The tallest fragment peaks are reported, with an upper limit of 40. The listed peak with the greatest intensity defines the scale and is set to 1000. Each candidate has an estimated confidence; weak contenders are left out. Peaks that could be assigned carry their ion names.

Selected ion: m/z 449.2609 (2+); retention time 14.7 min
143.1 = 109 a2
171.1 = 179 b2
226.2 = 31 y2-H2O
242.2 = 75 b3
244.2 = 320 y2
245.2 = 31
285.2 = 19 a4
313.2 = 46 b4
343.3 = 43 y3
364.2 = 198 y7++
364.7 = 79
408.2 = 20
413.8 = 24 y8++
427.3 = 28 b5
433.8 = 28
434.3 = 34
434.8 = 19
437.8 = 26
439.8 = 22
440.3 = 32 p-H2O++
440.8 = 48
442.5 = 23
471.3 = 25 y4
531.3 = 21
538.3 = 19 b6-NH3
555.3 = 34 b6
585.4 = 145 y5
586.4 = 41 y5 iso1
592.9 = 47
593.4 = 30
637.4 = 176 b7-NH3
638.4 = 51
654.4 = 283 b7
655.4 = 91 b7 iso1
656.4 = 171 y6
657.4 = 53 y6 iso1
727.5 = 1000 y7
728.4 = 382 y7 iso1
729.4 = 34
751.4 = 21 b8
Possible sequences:
* AVAANQVPK | 99%
Modifications: none
Elemental formula: C39H68N12O12
Theoretical neutral mass: 896.5080 Da
Mass error: -0.8 ppm
Source protein: Histidinol dehydrogenase (hisD, Q8G4S9)
Location: 106-114
Species: Bifidobacterium longum
Precursor neutral mass: 896.507 Da
Order taken from the database: none

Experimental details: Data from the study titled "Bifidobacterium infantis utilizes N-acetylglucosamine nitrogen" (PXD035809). Species listed for the study: Bifidobacterium longum subsp. infantis and Bifidobacterium longum subsp. infantis ATCC 15697 = JCM 1222 = DSM 20088. Digestion enzyme: trypsin. Measurements were performed with Orbitrap Fusion as the instrument. Fragments were measured at unit resolution, so match them within 0.5 m/z.